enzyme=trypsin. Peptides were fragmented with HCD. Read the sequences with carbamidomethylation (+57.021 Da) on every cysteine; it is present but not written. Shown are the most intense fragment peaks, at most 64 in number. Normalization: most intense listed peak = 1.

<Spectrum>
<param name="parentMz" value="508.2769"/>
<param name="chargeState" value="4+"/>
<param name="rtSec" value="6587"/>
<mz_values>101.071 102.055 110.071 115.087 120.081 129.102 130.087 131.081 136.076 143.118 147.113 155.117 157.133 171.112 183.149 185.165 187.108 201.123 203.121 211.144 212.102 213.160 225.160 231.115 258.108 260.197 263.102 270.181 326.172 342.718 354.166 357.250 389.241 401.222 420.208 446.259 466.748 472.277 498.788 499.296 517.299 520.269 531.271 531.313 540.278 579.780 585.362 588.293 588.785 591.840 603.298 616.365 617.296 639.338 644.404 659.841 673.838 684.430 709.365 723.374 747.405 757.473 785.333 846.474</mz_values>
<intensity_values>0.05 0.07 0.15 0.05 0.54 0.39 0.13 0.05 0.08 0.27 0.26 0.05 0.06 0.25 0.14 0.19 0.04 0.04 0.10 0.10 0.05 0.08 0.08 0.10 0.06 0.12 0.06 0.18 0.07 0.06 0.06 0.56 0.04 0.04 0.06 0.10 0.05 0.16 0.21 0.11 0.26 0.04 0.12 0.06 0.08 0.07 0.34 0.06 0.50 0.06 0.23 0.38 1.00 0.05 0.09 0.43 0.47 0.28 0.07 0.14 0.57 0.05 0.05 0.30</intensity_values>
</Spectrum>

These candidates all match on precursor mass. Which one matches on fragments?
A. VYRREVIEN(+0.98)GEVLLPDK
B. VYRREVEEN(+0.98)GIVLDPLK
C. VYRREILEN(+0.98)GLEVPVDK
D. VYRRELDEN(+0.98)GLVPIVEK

The answer is B.

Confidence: very high, 98%
Fragment matches: 102.06 = imm E, 129.10 = y1-H2O, 130.09 = y1-NH3, 136.08 = imm Y, 143.12 = GI-CO internal, 147.11 = y1, 171.11 = GI internal, 183.15 = PL-CO internal, 185.17 = IV-CO internal, 211.14 = PL internal, 213.16 = IV internal, 260.20 = y2, 270.18 = GIV internal, 326.17 = LDP internal, 342.72 = y6^2, 357.25 = y3, 466.75 = b7^2, 472.28 = y4, 531.27 = b8^2, 579.78 = b9-H2O^2, 585.36 = y5, 588.79 = b9^2, 617.30 = b10^2, 673.84 = b11^2, 684.43 = y6, 723.37 = b12^2